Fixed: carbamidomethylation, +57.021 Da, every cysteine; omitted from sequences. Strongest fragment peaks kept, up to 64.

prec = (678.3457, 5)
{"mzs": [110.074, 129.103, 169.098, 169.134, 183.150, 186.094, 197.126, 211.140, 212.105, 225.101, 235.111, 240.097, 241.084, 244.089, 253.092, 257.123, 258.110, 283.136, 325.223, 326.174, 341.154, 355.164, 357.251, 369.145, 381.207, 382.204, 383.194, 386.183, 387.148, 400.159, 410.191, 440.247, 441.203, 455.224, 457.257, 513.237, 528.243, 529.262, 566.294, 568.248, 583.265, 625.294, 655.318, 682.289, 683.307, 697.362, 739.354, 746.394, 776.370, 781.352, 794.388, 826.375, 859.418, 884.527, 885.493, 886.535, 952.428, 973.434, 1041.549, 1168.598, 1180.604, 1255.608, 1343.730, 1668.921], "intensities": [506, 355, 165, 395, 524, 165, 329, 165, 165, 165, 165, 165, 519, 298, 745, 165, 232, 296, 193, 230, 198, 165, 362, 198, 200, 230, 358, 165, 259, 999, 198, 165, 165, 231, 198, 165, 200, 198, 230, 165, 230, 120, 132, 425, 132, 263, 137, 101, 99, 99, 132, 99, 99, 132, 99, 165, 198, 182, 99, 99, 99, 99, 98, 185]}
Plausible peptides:
1. DHFPANVQDPVEEQIPVKDQEASKDLTPLK - possible
Neutral mass: 3386.692 Da
Peak assignments: 357.251 y3 | 1668.921 y15 | 253.092 b2 | 400.159 b3 | 568.248 b5 | 682.289 b6 | 781.352 b7 | 129.103 y1-H2O | 225.101 a2 | 283.136 internal PAN | 325.223 internal PVK | 382.204 internal PANV | 387.148 internal EEQ | 440.247 internal PVKD | 583.265 internal PVEEQ | 625.294 internal PANVQD

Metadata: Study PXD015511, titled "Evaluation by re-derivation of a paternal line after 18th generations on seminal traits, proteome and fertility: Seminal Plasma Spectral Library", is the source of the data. The sample was obtained from Oryctolagus cuniculus. Pooled seminal plasma was resolved by 1D SDS-PAGE into 5 slices, in-gel trypsin digested, and analysed by nano-LC (C18, 30 min gradient) on a TripleTOF 5600 in data-dependent acquisition for a spectral library. Protease for the digest: trypsin. Spectrometer: TripleTOF 5600.